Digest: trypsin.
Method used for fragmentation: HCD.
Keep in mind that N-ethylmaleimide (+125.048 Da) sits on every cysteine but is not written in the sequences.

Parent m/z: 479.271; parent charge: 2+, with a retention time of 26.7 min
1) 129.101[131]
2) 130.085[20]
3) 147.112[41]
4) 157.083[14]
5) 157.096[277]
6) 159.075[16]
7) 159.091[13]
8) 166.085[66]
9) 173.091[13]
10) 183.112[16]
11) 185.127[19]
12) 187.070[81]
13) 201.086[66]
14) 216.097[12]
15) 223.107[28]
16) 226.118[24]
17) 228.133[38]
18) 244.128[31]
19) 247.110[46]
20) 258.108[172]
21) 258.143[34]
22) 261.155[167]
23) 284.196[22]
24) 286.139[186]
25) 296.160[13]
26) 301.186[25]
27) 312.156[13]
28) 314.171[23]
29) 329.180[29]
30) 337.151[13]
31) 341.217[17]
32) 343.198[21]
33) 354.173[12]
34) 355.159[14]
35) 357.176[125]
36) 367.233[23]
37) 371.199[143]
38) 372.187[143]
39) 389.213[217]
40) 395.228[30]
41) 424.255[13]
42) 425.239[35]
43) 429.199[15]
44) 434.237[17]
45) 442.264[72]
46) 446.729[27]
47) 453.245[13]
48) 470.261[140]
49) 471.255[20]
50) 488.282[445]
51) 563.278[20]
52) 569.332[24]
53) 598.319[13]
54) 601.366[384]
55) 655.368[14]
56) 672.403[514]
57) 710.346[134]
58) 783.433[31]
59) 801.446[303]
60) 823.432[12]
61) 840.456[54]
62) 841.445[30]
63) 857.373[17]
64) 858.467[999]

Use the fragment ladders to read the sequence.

The neutral mass calculated from the precursor m/z 479.271 and charge 2+ is 956.527 Da.

The y-ion series, read from the C-terminus, with a start of 19.018 (water plus a proton):
y1 147.112: +128.094 = K
y2 261.155: +114.043 = N
y3 389.213: +128.058 = Q
y4 488.282: +99.069 = V
y5 601.366: +113.084 = L/I
y6 672.403: +71.037 = A
y7 801.446: +129.043 = E
y8 858.467: +57.021 = G
Last y ion to MH+: 99.07 = V

The b-ion series, read from the N-terminus, with a start of 1.007 (one proton):
b? 157.096: +156.089 = a gap, perhaps R, or G + V
b? 286.139: +129.043 = E
b? 357.176: +71.037 = A
b? 470.261: +113.085 = L/I
b? 569.332: +99.071 = V
The whole peptide (MH+ - H2O) lies 370.19 above the last b ion, matching a gap, left open

VGEALVQNK matches; calculated mass 956.529 Da. The ladders do not distinguish L from I.

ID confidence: secure
Interpreted peaks: 129.101 = a2, 130.085 = y1-NH3, 147.112 = y1, 157.096 = b2, 159.075 = internal GE-CO, 173.091 = internal EA-CO, 185.127 = internal AL, 187.070 = internal GE, 201.086 = internal EA, 228.133 = internal VQ, 244.128 = y2-NH3, 258.108 = internal GEA, 258.143 = a3, 261.155 = y2, 284.196 = internal ALV, 286.139 = b3, 296.160 = internal EAL-H2O, 301.186 = y5++, 314.171 = internal EAL, 329.180 = a4, 341.217 = internal LVQ, 357.176 = b4, 372.187 = y3-NH3, 389.213 = y3, 442.264 = a5, 470.261 = b5, 471.255 = y4-NH3, 488.282 = y4, 569.332 = b6, 601.366 = y5, 672.403 = y6, 783.433 = y7-H2O, 801.446 = y7, 840.456 = y8-H2O, 841.445 = y8-NH3, 858.467 = y8